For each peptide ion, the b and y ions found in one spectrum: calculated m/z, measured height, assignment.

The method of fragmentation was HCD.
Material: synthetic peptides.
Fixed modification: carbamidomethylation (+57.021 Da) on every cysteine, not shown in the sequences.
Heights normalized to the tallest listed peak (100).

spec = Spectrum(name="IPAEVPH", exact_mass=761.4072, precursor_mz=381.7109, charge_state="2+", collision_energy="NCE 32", moz=[156.077,211.144,253.130,325.169,352.198,481.241,552.278,649.330], abundance=[25,2,100,79,7,10,31,8], annotation=["y1+","b2+","y2+","y6++","y3+","y4+","y5+","y6+"])

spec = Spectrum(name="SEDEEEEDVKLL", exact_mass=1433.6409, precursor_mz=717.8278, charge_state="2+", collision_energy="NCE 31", moz=[132.102,217.082,245.186,332.109,373.281,461.151,472.349,587.376,590.194,716.419,719.237,845.461,848.279,963.306,974.504,1062.375,1103.547,1218.574,1303.554], abundance=[19,100,60,60,83,23,20,14,16,18,9,25,5,15,22,13,11,34,6], annotation=["y1+","b2+","y2+","b3+","y3+","b4+","y4+","y5+","b5+","y6+","b6+","y7+","b7+","b8+","y8+","b9+","y9+","y10+","b11+"])

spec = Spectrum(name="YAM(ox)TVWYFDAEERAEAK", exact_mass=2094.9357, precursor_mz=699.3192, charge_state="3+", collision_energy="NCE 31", moz=[147.113,218.150,235.108,352.190,382.143,418.230,452.230,483.191,509.744,574.331,583.278,664.810,703.373,757.849,768.339,807.383,832.416,857.907,903.453,931.402,966.943,1018.480,1165.548,1328.612,1514.691,1714.807], abundance=[38,46,43,4,26,4,18,9,7,13,29,53,22,100,4,29,17,32,43,19,9,42,62,42,27,3], annotation=["y1+","y2+","b2+","y6++","b3+","y4+","y8++","b4+","y9++","y5+","y10++","y11++","y6+","y12++","b6+","y13++","y7+","y14++","y8+","b7+","y16++","y9+","y10+","y11+","y12+","y14+"])

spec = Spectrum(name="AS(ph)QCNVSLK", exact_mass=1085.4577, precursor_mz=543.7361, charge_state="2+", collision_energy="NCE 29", moz=[147.113,239.043,260.197,347.229,360.689,424.718,446.297,560.340,720.371,848.429], abundance=[44,2,21,65,6,4,15,41,100,8], annotation=["y1+","b2+","y2+","y3+","y6++","y7++","y4+","y5+","y6+","y7+"])

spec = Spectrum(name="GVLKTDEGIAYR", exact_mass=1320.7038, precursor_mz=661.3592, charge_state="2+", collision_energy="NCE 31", moz=[157.097,175.119,270.181,338.182,398.276,409.219,499.324,522.303,526.772,574.303,579.325,583.314,614.351,632.848,708.367,743.393,823.394,913.499,924.442,984.536,1052.537,1147.599,1165.621], abundance=[10,10,8,3,3,6,6,2,46,10,16,36,4,3,19,2,29,1,100,1,28,2,8], annotation=["b2+","y1+","b3+","y2+","b4+","y3+","b5+","y4+","y9++","b11++","y5+","y10++","b6+","y11++","y6+","b7+","y7+","b9+","y8+","b10+","y9+","b11+","y10+"])

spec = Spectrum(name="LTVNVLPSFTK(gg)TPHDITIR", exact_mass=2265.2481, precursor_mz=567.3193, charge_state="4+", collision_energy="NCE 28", moz=[175.119,215.139,377.714,389.251,428.250,432.574,481.597,502.335,527.319,542.958,580.653,597.833,617.362,640.403,648.357,684.713,721.891,765.407,813.934,851.473,870.476,920.010,952.521,1194.659,1295.707], abundance=[2,9,1,3,8,2,2,4,24,51,5,7,3,5,15,1,13,18,100,15,9,1,8,2,1], annotation=["y1+","b2+","y6++","y3+","b4+","y10+++","y11+++","y4+","b5+","y13+++","y14+++","y9++","y5+","b6+","y10++","y17+++","y11++","y12++","y13++","y7+","y14++","y15++","y8+","y9+","y10+"])